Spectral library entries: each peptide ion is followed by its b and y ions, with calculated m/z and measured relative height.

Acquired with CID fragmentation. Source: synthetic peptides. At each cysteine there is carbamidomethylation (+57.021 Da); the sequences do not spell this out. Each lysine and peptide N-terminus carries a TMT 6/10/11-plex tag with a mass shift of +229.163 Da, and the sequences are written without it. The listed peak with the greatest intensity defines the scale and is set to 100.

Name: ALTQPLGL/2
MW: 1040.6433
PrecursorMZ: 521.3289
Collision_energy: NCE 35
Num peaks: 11
189.12 48 y2
302.21 19 y3
399.26 93 y4
414.29 4 b2
515.34 4 b3
628.37 7 y6
643.40 100 b4
740.45 81 b5
741.45 41 y7
853.53 89 b6
910.56 33 b7

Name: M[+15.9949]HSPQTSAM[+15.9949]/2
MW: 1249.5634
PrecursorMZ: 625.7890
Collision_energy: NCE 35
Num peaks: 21
237.09 16 y2
324.12 11 y3
349.68 2 b4(2+)
377.21 4 b1
413.71 20 b5(2+)
425.17 22 y4
437.69 1 y8(2+)
464.23 33 b6(2+)
507.75 15 b7(2+)
514.26 20 b2
543.27 100 b8(2+)
553.23 26 y5
601.30 63 b3
650.28 39 y6
698.35 2 b4
737.31 13 y7
826.41 30 b5
874.37 4 y8
927.46 21 b6
1014.49 10 b7
1085.52 15 b8

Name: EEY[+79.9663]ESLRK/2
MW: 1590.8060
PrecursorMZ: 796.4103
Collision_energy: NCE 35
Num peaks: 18
359.21 28 b1
366.75 1 y4(2+)
376.28 79 y1
488.26 36 b2
532.38 20 y2
552.79 10 y6(2+)
608.78 25 b7(2+)
617.31 48 y7(2+)
645.46 24 y3
731.29 35 b3
732.49 100 y4
860.33 39 b4
861.54 29 y5
947.36 10 b5
1060.44 10 b6
1104.57 29 y6
1216.54 58 b7
1233.61 15 y7

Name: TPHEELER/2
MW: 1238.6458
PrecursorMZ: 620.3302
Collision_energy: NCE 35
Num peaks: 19
175.12 4 y1
304.16 3 y2
331.22 54 b1
347.69 6 b4(2+)
406.70 1 y6(2+)
412.21 22 b5(2+)
417.25 29 y3
455.22 18 y7(2+)
468.75 19 b6(2+)
533.27 17 b7(2+)
546.29 46 y4
565.33 17 b3
675.33 10 y5
694.37 22 b4
812.39 6 y6
823.41 28 b5
909.44 100 y7
936.50 14 b6
1065.54 36 b7

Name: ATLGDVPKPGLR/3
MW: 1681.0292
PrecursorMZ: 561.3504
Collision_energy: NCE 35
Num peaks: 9
442.28 2 y4
448.80 5 y6(2+)
498.33 100 y7(2+)
620.89 5 b8(2+)
687.39 38 b5
691.42 2 y11(2+)
697.92 1 b10(2+)
754.47 3 b11(2+)
786.46 1 b6

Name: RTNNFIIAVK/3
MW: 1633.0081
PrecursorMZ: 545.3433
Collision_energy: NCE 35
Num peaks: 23
273.69 2 y3(2+)
301.18 4 b3(2+)
330.24 2 y4(2+)
358.21 15 b4(2+)
376.28 53 y1
386.27 2 b1
431.74 67 b5(2+)
460.31 2 y6(2+)
475.34 56 y2
487.32 1 b2
488.28 100 b6(2+)
517.33 6 y7(2+)
580.34 64 b8(2+)
601.36 3 b3
629.88 16 b9(2+)
659.47 73 y4
715.40 3 b4
772.55 11 y5
862.47 13 b5
919.62 2 y6
975.56 16 b6
1088.64 2 b7
1159.68 2 b8